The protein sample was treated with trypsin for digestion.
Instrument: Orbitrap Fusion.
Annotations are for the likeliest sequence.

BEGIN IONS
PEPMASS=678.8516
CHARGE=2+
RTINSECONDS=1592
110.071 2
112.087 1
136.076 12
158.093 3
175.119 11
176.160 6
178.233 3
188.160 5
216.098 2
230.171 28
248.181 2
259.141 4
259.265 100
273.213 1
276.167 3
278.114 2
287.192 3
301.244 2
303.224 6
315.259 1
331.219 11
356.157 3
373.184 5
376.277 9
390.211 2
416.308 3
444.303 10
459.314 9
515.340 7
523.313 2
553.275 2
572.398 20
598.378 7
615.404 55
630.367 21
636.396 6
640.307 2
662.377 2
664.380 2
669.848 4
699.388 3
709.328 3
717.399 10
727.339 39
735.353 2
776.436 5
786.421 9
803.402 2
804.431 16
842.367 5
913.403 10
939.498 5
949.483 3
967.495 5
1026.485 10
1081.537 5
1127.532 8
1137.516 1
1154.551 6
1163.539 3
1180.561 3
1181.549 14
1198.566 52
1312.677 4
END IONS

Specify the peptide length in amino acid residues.
The peptide is 10 residues long.

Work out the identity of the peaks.
y1 +R (175.119) | y2 +T (276.167) | y3 +N (390.211) | y4 +Y (553.275) | y5 +S (640.307) | y6 +S (727.339) | y7 +D (842.367) | y8 +A (913.403) | y9 +L (1026.485) | b1 +(+229.16)-T (331.219) | b2 +L (444.303) | b3 +A (515.340) | b4 +D (630.367) | b5 +S (717.399) | b6 +S (804.431) | b7 +Y (967.495) | b8 +N (1081.537) | y1-NH3 (158.093) | y2-NH3 (259.141) | y3-NH3 (373.184) | y6-H2O (709.328) | b5-H2O (699.388) | b6-H2O (786.421) | b7-H2O (949.483) | a1 (303.224) | a2 (416.308) | a6 (776.436) | a7 (939.498) | parent-H2O++ (669.848) | R-NH3 immonium (112.087) | Y immonium (136.076) | tag ion (230.171)

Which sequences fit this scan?
(+229.16)-TLADSSYNTR
Posterior probability: 0.99
Lower-ranked matches: nothing close

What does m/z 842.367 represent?
The m/z 842.367 peak is y7, meaning the last 7 residues (DSSYNTR), charge 1+.

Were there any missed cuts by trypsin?
Missed cleavages: none.

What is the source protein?
Galactokinase (galK, P39574), residues 218 to 227.